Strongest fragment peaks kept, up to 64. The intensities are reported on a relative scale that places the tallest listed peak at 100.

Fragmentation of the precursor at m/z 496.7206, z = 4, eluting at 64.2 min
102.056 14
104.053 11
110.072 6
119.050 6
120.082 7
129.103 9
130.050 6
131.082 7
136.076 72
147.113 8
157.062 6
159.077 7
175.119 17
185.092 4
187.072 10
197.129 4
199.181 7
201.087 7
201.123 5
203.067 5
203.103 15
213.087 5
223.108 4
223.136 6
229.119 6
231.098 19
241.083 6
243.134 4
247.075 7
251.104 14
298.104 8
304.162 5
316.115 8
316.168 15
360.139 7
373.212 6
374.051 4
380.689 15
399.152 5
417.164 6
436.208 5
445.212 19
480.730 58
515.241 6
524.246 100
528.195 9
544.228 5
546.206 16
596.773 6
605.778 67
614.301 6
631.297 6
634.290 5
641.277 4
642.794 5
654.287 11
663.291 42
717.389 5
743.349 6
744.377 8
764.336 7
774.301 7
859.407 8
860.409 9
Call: TEEGEIDYSAEEGENRR
Assignment confidence: 0.99
Chemical formula: C79H122N24O36
Explained intensity: 79%
Bonds covered: 13 of 16
Species: Homo sapiens
Measured neutral mass: 1982.853 Da
Identified fragments: 102.056 immonium E, 131.082 internal-SA-CO, 136.076 immonium Y, 159.077 internal-SA, 175.119 y1, 187.072 internal-EG, 201.087 internal-AE, 201.123 internal-ID-CO, 203.103 a2, 213.087 b2-H2O, 223.108 internal-YS-CO, 223.136 y3 2+, 229.119 internal-ID, 231.098 b2, 243.134 internal-EI, 251.104 internal-YS, 298.104 internal-EEG-H2O, 316.115 internal-EEG, 316.168 y5 2+, 360.139 b3, 380.689 y6 2+, 399.152 b4-H2O, 417.164 b4, 436.208 y7-H2O 2+, 445.212 y7 2+, 480.730 y8 2+, 515.241 y9-H2O 2+, 524.246 y9 2+, 528.195 b5-H2O, 546.206 b5, 596.773 y10-H2O 2+, 605.778 y10 2+, 614.301 y5-NH3, 641.277 b6-H2O, 654.287 y11-H2O 2+, 663.291 y11 2+, 743.349 y6-NH3

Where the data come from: Sample source (organism): Homo sapiens. Sample conditions: material: colorectal tissue, microdissected cells (FFPE); clinical group: adenoma. The enzyme used for digestion was trypsin. The method of fragmentation was HCD.